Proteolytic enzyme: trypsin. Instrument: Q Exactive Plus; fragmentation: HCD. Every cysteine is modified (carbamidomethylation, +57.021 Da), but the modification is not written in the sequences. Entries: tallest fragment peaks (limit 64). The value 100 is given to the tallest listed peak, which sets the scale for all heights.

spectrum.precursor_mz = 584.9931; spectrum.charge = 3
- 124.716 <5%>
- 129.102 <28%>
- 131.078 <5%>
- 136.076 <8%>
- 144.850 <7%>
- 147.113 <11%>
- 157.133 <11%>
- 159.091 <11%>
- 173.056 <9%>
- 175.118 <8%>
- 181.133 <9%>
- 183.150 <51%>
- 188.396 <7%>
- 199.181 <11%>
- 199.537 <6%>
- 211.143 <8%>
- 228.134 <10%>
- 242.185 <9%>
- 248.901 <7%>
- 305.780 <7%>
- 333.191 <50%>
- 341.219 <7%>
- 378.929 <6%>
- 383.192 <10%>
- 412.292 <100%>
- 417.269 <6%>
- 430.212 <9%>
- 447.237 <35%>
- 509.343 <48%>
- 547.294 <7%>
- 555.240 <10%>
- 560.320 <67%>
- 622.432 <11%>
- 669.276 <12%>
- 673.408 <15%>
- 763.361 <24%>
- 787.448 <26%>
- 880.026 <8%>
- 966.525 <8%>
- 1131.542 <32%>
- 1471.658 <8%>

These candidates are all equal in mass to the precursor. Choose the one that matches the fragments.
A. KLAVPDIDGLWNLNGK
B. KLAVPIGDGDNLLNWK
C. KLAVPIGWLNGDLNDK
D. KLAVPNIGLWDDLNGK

B fits best.

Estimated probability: 0.99
Annotated peaks: 147.113 is y1, 333.191 is y2, 447.237 is y3, 560.320 is y4, 673.408 is y5, 787.448 is y6, 1131.542 is y10, 242.185 is b2, 412.292 is b4, 509.343 is b5, 622.432 is b6, 966.525 is b10, 129.102 is y1-18, 430.212 is y3-17, 173.056 is internal GD, 183.150 is internal PI-28, 211.143 is internal PI, 228.134 is internal NL, 341.219 is internal NLL, 383.192 is internal PIGD, 555.240 is internal PIGDGD, 159.091 is imm W